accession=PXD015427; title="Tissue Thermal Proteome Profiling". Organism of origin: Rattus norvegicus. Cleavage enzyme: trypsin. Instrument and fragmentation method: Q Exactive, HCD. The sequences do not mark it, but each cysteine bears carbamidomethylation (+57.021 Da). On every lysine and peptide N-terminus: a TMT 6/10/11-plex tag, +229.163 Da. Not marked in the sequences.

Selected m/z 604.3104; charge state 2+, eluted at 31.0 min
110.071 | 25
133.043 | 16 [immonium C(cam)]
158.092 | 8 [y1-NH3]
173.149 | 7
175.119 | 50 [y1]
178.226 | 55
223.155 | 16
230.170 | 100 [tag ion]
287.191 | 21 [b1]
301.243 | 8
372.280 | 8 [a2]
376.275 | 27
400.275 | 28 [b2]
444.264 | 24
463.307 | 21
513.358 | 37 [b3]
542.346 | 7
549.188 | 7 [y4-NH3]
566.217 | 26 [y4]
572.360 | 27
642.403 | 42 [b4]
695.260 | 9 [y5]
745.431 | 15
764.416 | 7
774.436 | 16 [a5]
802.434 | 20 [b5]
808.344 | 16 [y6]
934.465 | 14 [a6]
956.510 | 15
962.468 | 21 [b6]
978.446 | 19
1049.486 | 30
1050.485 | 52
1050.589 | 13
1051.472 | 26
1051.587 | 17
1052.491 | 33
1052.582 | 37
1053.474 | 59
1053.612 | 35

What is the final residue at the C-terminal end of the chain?
Residue: arginine (R).

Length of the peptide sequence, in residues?
The peptide has 8 residues.

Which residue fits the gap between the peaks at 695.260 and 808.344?
It works out to 113.084, which fits leucine or isoleucine (L/I) (residue mass 113.084).

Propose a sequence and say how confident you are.
1) GLLECCAR: very strong

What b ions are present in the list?
b1, b2, b3, b4, b5 and b6.

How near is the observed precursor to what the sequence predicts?
The theoretical value, m/z 604.3099, yields a relative error of +0.9 ppm.

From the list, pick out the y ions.
y1, y4, y5 and y6.

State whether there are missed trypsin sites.
Missed cleavages: none.